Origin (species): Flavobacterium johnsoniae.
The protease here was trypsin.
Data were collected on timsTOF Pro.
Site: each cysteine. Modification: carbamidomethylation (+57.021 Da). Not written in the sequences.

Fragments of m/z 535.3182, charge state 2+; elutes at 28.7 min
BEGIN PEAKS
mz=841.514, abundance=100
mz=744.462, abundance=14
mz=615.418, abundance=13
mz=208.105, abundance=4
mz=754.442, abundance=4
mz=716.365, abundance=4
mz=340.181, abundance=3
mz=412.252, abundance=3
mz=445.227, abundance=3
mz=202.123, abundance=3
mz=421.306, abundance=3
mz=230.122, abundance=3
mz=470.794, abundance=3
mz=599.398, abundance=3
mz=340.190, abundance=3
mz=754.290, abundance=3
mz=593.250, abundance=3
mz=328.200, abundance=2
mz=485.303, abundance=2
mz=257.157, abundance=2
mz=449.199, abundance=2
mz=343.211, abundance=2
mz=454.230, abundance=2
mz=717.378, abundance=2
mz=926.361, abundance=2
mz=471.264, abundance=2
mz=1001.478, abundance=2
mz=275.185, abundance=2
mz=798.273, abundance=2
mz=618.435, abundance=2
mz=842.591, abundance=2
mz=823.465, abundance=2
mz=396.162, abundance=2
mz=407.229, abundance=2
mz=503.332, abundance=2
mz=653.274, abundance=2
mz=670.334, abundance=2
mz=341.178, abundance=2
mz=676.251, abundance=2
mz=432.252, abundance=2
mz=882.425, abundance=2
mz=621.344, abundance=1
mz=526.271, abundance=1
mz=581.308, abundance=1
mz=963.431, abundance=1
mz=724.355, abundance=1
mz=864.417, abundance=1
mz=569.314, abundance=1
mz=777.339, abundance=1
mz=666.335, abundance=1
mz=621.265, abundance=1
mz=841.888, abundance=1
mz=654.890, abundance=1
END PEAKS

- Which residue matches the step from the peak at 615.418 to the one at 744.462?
  A difference of 129.044 is observed; it matches glutamate (E), residue mass 129.043.

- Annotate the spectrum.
  615.418 -> y5 | 744.462 -> y6 | 841.514 -> y7 | 470.794 -> y8^2 | 485.303 -> y4-NH3 | 412.252 -> y7-H2O^2

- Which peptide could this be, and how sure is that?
  EVPEILNKK
Probability: 0.95
Alternative assignments: none

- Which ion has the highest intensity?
  The ion at m/z 841.514 is y7, corresponding to the last 7 residues (PEILNKK), charge 1+.